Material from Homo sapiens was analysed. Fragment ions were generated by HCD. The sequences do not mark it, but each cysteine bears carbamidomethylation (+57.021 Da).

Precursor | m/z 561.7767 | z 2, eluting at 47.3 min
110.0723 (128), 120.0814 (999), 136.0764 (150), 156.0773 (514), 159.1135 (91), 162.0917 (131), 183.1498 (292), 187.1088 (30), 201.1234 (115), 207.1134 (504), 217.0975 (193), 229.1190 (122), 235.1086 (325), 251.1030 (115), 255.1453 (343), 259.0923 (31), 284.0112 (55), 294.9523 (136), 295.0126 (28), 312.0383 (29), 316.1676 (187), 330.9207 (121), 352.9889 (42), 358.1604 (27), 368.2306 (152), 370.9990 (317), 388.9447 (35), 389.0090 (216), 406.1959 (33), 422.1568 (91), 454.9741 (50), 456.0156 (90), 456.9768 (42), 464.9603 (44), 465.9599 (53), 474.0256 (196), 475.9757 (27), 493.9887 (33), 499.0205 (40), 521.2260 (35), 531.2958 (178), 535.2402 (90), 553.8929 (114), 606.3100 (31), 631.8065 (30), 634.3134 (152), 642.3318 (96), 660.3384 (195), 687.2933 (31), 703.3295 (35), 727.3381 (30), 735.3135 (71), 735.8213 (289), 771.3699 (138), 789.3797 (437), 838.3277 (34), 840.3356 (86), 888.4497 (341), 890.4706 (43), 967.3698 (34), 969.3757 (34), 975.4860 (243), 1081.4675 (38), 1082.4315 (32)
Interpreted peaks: 120.0814 (immonium F) | 156.0773 (y1) | 207.1134 (a2) | 789.3797 (y6) | 255.1453 (y2) | 888.4497 (y7) | 235.1086 (b2) | 975.4860 (y8) | 660.3384 (y5) | 217.0975 (b2-H2O) | 316.1676 (b3-H2O) | 531.2958 (y4) | 368.2306 (y3) | 136.0764 (immonium Y) | 771.3699 (y6-H2O) | 110.0723 (immonium H) | 229.1190 (VE internal) | 201.1234 (VE-CO internal) | 642.3318 (y5-H2O) | 159.1135 (SV-CO internal) | 422.1568 (EEY internal) | 535.2402 (EEYL internal) | 521.2260 (VEEY internal) | 406.1959 (EYL internal) | 259.0923 (EE internal) | 187.1088 (SV internal) | 358.1604 (VEE internal)
Putative IDs:
* FSVEEYLVH: 0.99
PTMs: none; Theoretical neutral mass: 1121.5393 Da; Mass error: -0.4 ppm; Matched intensity: 65%; Backbone bonds with an ion: 8 of 8; From protein: Mitogen-activated protein kinase kinase kinase 14 (MAP3K14, Q99558); Residues: 331-339; Protein's organism: Homo sapiens; Observed mass: 1121.539 Da; Stretches of unproven order: none